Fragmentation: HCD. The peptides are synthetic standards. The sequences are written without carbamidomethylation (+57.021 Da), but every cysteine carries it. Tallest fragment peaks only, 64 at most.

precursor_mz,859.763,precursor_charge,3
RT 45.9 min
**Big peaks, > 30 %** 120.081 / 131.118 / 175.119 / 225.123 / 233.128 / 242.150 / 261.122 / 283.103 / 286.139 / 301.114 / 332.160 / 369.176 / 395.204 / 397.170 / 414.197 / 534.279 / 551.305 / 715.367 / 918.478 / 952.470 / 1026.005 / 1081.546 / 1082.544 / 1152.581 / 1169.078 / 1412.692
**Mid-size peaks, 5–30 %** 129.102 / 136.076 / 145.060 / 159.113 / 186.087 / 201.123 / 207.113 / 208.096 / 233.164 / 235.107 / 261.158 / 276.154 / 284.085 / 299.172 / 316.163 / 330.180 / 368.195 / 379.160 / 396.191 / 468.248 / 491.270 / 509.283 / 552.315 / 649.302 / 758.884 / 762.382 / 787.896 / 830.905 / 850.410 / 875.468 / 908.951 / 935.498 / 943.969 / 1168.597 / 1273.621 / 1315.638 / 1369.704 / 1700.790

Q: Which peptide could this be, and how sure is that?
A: LQGDIFSVGSGSPYAYGVLDRGYR (firm)

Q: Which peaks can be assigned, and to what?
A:
mz,ion
175.119,y1
395.204,y3
551.305,y4
276.154,y4^2
935.498,y8
715.367,y12^2
758.884,y13^2
830.905,y15^2
908.951,y17^2
952.470,y18^2
1026.005,y19^2
1082.544,y20^2
242.150,b2
299.172,b3
414.197,b4
534.279,y4-NH3
649.302,y5-NH3
762.382,y6-NH3
918.478,y8-NH3
1081.546,y9-NH3
1152.581,y10-NH3
1315.638,y11-NH3
1412.692,y12-NH3
1700.790,y16-NH3
850.410,y16-H2O^2
225.123,b2-NH3
396.191,b4-H2O
397.170,b4-NH3
145.060,internal GS
186.087,internal QG
207.113,internal FS-CO
233.128,internal PY-CO
233.164,internal IF-CO
235.107,internal FS
261.122,internal PY
261.158,internal IF
286.139,internal GDI
301.114,internal QGD
332.160,internal PYA
120.081,Imm-F
136.076,Imm-Y

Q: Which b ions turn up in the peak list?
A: b2, b3 and b4.

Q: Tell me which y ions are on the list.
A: y1, y3, y4, y8, y12, y13, y15, y17, y18, y19 and y20.

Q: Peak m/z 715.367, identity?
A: The identity of the m/z 715.367 peak is y12^2: the last 12 residues (PYAYGVLDRGYR), charge 2+.